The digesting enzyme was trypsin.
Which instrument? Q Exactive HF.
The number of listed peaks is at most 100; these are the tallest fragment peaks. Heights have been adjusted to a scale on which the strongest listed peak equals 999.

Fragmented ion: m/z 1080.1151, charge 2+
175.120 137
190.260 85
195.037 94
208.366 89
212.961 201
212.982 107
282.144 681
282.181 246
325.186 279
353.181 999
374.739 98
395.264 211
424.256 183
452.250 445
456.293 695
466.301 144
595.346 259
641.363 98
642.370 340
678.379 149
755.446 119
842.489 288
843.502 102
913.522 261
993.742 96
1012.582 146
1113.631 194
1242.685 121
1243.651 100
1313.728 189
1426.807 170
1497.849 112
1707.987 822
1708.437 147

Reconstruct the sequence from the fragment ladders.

The neutral mass of the precursor (m/z 1080.1151, 2+) is 2158.216 Da.

With water plus a proton (19.018) as the starting point, the y ladder from the C-terminus reads:
y1 175.120: +156.102 = R
y(n) 456.293: +281.173 = an unassigned stretch
y(n) 642.370: +186.077 = W
y(n) 755.446: +113.076 = L/I
y(n) 842.489: +87.043 = S
y(n) 913.522: +71.033 = A
y(n) 1012.582: +99.060 = V
y(n) 1113.631: +101.049 = T
y(n) 1242.685: +129.054 = E
y(n) 1313.728: +71.043 = A
y(n) 1426.807: +113.079 = L/I
y(n) 1497.849: +71.042 = A
y(n) 1707.987: +210.138 = a gap that could be L/I + P
From the last y ion to the whole peptide (MH+): 451.24 = an unassigned stretch

For the b series, read from the N-terminus and start from a proton (1.007):
b(n) 282.144: +281.137 = an unassigned stretch
b(n) 353.181: +71.037 = A
b(n) 452.250: +99.069 = V

Combined: [gap 281.137]AV[gap 210.138]ALAETVASLW[gap 281.173]R. These steps give only the mass of each gap. L stands for leucine or isoleucine, which have the same mass.

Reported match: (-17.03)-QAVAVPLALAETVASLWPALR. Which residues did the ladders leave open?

281.137 = (-17.03)-QAV (calculated 281.138)
210.138 = PL (calculated 210.137)
281.173 = PAL (calculated 281.174)
The peptide's calculated mass is 2158.215 Da.

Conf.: very strong, 99%
Matched peaks:
175.120 → y1
282.144 → b3
282.181 → internal-PLA
325.186 → a4
353.181 → b4
395.264 → internal-PLAL
424.256 → a5
452.250 → b5
456.293 → y4
466.301 → internal-PLALA
595.346 → internal-PLALAE
642.370 → y5
755.446 → y6
842.489 → y7
913.522 → y8
1012.582 → y9
1113.631 → y10
1242.685 → y11
1313.728 → y12
1426.807 → y13
1497.849 → y14
1707.987 → y16